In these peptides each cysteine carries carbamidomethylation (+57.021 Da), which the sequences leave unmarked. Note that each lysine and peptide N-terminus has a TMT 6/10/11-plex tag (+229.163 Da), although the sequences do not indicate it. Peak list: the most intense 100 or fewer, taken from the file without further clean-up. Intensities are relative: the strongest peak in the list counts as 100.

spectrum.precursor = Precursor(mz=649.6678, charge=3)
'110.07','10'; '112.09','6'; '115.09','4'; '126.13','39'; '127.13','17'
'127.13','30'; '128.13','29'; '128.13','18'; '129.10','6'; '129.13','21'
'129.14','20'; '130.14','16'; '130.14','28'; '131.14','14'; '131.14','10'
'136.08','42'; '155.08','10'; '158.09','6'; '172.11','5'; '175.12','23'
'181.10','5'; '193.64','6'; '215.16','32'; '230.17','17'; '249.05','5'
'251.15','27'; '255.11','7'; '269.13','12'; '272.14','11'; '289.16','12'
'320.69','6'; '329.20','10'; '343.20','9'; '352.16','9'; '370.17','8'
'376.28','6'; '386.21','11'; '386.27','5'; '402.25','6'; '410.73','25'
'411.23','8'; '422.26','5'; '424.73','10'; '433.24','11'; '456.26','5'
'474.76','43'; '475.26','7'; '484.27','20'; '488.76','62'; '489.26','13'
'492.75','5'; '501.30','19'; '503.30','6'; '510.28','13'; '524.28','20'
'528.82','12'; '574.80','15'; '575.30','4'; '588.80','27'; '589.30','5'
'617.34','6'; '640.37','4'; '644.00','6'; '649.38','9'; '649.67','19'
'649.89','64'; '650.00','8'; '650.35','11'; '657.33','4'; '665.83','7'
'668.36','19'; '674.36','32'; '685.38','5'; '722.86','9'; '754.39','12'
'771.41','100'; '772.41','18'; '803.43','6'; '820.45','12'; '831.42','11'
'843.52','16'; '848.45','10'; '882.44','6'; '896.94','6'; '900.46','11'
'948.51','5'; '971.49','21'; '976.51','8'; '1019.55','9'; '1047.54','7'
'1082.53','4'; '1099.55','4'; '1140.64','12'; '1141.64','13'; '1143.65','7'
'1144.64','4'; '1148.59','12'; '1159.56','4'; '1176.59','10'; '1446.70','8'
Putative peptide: RDPSYQAEPGNTINR
How sure: 99%
Next best: none
Chemical formula: C79[13C]4H132N25[15N]O28
Calculated mass: 1945.9809 Da
Precursor mass error: +0.3 ppm
Intensity explained: 71%
Bonds covered: 13 of 14
Source protein: LD20423p (Dmel\CG9641, Q9VQJ6)
Species: Drosophila melanogaster
Precursor neutral mass: 1945.982 Da
Residues whose order the peaks leave open: P3-S4
Marked peaks: 112.09 (imm R-NH3), 126.13 (reporter ion), 127.13 (reporter ion), 127.13 (reporter ion), 128.13 (reporter ion), 128.13 (reporter ion), 129.13 (reporter ion), 129.14 (reporter ion), 130.14 (reporter ion), 130.14 (reporter ion), 131.14 (reporter ion), 131.14 (reporter ion), 136.08 (imm Y), 155.08 (internal-PG), 158.09 (y1-NH3), 175.12 (y1), 193.64 (b1++), 230.17 (tag ion), 251.15 (b2++), 269.13 (internal-PGN), 272.14 (y2-NH3), 289.16 (y2), 343.20 (b4++), 370.17 (internal-PGNT), 386.21 (y7++), 386.27 (b1), 402.25 (y3), 424.73 (b5++), 484.27 (b2-NH3), 488.76 (b6++), 489.26 (b6++ isotope), 501.30 (b2), 503.30 (y4), 524.28 (b7++), 588.80 (b8++), 589.30 (b8++ isotope), 617.34 (y5), 644.00 (p-NH3+++), 649.67 (p+++), 650.00 (p+++ isotope), 657.33 (y6-NH3), 665.83 (b10++), 668.36 (b4-NH3), 674.36 (y6), 685.38 (b4), 722.86 (b11++), 754.39 (y7-NH3), 771.41 (y7), 772.41 (y7 isotope), 820.45 (a5), 831.42 (b5-NH3), 848.45 (b5), 882.44 (y8-H2O), 900.46 (y8), 948.51 (a6), 971.49 (y9), 976.51 (b6), 1019.55 (a7), 1047.54 (b7), 1082.53 (y10-NH3), 1099.55 (y10), 1148.59 (a8), 1159.56 (b8-NH3), 1176.59 (b8), 1446.70 (y13)

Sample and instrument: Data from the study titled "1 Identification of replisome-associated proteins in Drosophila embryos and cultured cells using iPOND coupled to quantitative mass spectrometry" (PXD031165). Species of origin: Drosophila melanogaster. Enzymatic digestion was performed using trypsin. Peptide fragmentation: HCD.